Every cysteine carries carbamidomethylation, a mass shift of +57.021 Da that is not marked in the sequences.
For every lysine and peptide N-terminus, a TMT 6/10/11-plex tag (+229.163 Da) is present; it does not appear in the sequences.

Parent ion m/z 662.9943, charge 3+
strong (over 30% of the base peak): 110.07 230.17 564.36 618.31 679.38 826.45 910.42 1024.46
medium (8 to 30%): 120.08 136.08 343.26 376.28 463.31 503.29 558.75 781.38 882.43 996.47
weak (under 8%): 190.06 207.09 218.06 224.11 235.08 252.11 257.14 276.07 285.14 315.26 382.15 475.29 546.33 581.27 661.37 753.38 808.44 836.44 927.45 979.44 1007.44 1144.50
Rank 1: LCDYENHFN(deam)TSK (near certain, 99%)
Formula: C81[13C]8H133N19[15N]2O28S | Precursor mass error: +2.6 ppm | Intensity explained: 92% | Backbone bonds with an ion: 11 of 11 | Source protein: H(+)/Cl(-) exchange transporter 5 (Clcn5, Q9WVD4) | Protein positions: 470-481 | Taxon: Mus musculus
Interpreted peaks:
- imm. H, 110.07
- b3, 618.31
- b6, 1024.46
- tag ion, 230.17
- y4, 679.38
- y3, 564.36
- b5, 910.42
- y5, 826.45
- b4, 781.38
- y2, 463.31
- y1, 376.28
- b1, 343.26
- a5, 882.43
- a6, 996.47
- imm. Y, 136.08
- imm. F, 120.08
- b2, 503.29
- a1, 315.26
- a4, 753.38
- internal-HF-CO, 257.14
- internal-NH, 252.11
- y4-H2O, 661.37
- internal-CD, 276.07
- internal-HF, 285.14
- internal-NH-CO, 224.11
- y5-H2O, 808.44
- b7-NH3, 1144.50
- b6-NH3, 1007.44
- a2, 475.29
- b7(2+), 581.27

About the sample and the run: Organism of origin: Mus musculus. Sample conditions: strain: C57BL/6J; material: pancreatic islets.